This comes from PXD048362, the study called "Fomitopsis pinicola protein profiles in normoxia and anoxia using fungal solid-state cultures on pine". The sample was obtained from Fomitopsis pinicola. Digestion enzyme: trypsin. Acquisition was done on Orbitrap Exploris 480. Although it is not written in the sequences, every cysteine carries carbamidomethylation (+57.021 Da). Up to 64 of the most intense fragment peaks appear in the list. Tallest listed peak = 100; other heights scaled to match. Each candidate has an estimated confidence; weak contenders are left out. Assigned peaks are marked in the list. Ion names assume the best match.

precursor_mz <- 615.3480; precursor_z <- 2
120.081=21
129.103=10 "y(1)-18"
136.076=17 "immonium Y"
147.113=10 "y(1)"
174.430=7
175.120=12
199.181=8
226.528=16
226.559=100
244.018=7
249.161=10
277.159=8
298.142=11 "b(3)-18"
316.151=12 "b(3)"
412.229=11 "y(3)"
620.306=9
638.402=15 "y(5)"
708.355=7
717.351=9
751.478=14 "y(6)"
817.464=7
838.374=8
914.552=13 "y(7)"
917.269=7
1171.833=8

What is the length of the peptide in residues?
Its length is 10 residues.

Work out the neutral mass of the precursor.
It is 1228.681 Da, since (m/z − 1.00728) × 2 gives that value.

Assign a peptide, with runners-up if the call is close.
DSLYILIHQK
Confidence in the match: 99%

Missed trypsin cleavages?
None.